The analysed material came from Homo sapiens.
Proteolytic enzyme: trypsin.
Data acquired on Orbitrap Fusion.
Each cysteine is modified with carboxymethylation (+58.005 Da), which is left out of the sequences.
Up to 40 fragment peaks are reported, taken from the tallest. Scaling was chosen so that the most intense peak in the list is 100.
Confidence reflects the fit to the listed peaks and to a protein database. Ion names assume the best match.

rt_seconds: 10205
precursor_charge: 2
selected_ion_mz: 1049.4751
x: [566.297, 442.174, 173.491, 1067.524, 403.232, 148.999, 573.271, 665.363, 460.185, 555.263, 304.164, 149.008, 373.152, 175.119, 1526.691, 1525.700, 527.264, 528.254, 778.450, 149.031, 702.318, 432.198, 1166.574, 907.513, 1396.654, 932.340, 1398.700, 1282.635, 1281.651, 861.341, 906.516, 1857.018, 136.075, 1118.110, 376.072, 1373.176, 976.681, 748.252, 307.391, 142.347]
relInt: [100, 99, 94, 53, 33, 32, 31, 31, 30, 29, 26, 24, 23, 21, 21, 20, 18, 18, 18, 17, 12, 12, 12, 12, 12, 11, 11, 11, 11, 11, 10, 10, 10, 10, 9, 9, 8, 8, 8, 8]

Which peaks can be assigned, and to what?
y1 175.119
y2 304.164
y3 403.232
y4 566.297
y5 665.363
y6 778.450
y7 906.516
y8 1067.524
y11 1396.654
y12 1525.700
b3 373.152
b4 460.185
b5 573.271
b6 702.318
b4-H2O 442.174
b5-H2O 555.263
imm Y 136.075
y7 isotope 907.513
y12 isotope 1526.691

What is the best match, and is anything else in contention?
[Gln->pyro-Glu]-QFNSIEDDVCQLVYVER
Estimated confidence: very strong
Other contenders: none close

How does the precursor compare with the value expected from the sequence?
The theoretical value, m/z 1049.4753, yields a relative error of -0.2 ppm.

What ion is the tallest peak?
The ion at m/z 566.297 is y4, corresponding to the last 4 residues (YVER), charge 1+.

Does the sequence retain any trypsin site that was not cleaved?
None.

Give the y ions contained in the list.
y1, y2, y3, y4, y5, y6, y7, y8, y11 and y12.